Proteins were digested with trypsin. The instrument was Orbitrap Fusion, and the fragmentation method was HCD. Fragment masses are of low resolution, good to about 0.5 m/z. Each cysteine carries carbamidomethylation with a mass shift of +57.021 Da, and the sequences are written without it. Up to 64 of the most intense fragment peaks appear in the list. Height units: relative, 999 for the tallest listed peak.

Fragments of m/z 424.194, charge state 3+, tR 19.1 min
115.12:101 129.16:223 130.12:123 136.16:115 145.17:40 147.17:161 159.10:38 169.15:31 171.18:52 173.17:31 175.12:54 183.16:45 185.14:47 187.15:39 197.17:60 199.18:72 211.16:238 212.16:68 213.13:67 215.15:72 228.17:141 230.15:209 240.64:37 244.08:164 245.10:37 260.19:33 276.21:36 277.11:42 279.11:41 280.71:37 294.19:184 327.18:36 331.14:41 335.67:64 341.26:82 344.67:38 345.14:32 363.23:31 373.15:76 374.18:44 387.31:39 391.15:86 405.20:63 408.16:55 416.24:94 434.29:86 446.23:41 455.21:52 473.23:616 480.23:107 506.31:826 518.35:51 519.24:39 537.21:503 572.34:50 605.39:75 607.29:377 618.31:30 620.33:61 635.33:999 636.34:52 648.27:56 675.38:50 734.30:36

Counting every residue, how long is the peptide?
Residue count: 11.

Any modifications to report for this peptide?
Yes. Modification entry: oxidation on M10.

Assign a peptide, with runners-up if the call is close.
ARYDEVGGEM[Oxidation]K (confidence 99%)

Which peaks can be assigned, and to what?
[(129.16, "y1-H2O"), (136.16, "immonium Y"), (147.17, "y1"), (211.16, "b2-NH3"), (228.17, "b2"), (276.21, "y2-H2O"), (277.11, "y2-NH3"), (294.19, "y2"), (363.23, "a3"), (391.15, "b3"), (405.20, "y3-H2O"), (480.23, "y4"), (506.31, "b4"), (537.21, "y5"), (635.33, "b5"), (734.30, "b6")]

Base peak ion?
m/z 635.33: b5, the first 5 residues (ARYDE), charge 1+.

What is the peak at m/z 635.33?
The ion b5 accounts for m/z 635.33: the first 5 residues (ARYDE), charge 1+.

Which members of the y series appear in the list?
y1, y2, y4 and y5.

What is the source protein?
Tr-type G domain-containing protein (AB1Y20_019518, A0AB34JRC3), residues 175 to 185.